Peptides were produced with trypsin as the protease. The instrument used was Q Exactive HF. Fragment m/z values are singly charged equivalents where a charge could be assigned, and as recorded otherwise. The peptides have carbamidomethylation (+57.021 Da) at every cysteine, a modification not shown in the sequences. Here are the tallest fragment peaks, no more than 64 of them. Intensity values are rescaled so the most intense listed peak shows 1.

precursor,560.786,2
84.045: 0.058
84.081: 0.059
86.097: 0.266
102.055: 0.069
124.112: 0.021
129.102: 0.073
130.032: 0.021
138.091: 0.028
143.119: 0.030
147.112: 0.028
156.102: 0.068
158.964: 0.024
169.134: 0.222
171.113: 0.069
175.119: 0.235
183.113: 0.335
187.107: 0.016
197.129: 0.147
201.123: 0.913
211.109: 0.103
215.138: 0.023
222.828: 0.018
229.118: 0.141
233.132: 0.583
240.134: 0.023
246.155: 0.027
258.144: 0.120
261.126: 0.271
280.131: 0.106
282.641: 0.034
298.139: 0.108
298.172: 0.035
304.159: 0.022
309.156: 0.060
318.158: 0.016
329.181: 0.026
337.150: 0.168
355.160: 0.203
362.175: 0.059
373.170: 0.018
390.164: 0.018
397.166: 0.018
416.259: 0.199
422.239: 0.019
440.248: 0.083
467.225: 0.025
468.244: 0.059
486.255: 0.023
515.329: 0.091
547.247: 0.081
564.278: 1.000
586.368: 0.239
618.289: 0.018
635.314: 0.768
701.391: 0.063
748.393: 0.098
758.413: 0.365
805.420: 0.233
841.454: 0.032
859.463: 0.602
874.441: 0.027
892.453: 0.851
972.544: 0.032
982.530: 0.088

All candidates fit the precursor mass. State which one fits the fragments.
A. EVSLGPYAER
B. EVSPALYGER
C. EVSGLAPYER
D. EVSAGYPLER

The answer is C, EVSGLAPYER. Matched b and y ion counts: 8 for A, 5 for B, 12 for C and 5 for D.

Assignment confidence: very high, 99%
Peak assignments:
m/z 175.119: y1
m/z 304.159: y2
m/z 467.225: y3
m/z 564.278: y4
m/z 635.314: y5
m/z 318.158: y5++
m/z 748.393: y6
m/z 805.420: y7
m/z 892.453: y8
m/z 229.118: b2
m/z 373.170: b4
m/z 486.255: b5
m/z 547.247: y4-NH3
m/z 618.289: y5-NH3
m/z 309.156: y5-H2O++
m/z 874.441: y8-H2O
m/z 211.109: b2-H2O
m/z 298.139: b3-H2O
m/z 355.160: b4-H2O
m/z 468.244: b5-H2O
m/z 102.055: a1
m/z 201.123: a2
m/z 143.119: int. GL-CO
m/z 171.113: int. GL
m/z 187.107: int. VS
m/z 240.134: int. SGL-H2O
m/z 258.144: int. SGL
m/z 329.181: int. SGLA
m/z 390.164: int. PYE
m/z 84.045: immonium E-H2O
m/z 86.097: immonium L/I